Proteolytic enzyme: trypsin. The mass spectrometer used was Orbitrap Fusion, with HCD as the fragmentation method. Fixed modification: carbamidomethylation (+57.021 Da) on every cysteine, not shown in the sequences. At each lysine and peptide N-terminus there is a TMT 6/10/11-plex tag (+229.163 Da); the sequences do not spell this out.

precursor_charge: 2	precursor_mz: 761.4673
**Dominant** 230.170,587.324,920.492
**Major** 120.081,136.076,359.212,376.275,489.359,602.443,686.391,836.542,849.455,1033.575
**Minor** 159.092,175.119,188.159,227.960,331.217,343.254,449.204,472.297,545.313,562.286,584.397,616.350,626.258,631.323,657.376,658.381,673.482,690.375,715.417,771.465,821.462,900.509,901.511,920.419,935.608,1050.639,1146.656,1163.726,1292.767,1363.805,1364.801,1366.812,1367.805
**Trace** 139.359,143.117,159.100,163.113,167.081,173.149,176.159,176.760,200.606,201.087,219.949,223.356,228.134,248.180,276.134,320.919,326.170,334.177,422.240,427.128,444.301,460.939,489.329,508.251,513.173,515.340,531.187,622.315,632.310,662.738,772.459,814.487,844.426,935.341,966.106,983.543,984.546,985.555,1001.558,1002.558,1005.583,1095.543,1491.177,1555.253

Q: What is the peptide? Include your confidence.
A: ELDVYALLK - 99%

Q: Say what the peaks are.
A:
- 136.076: imm. Y
- 230.170: tag ion
- 331.217: a1
- 334.177: int VYA
- 359.212: b1
- 376.275: y1
- 444.301: a2
- 449.204: int DVYA
- 472.297: b2
- 489.359: y2
- 587.324: b3
- 602.443: y3
- 673.482: y4
- 686.391: b4
- 821.462: a5
- 836.542: y5
- 849.455: b5
- 920.492: b6
- 935.608: y6
- 1005.583: a7
- 1033.575: b7
- 1050.639: y7
- 1146.656: b8
- 1163.726: y8

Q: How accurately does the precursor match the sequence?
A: The theoretical m/z is 761.4683, which gives an error of -1.3 ppm.

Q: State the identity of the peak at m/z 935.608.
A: That peak, m/z 935.608, is y6: the last 6 residues (VYALLK), charge 1+.

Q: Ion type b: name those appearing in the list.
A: b1, b2, b3, b4, b5, b6, b7 and b8.

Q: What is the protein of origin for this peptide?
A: Transcription termination factor 2 (lds, P34739), residues 639 to 647 (shared; other genes: 1).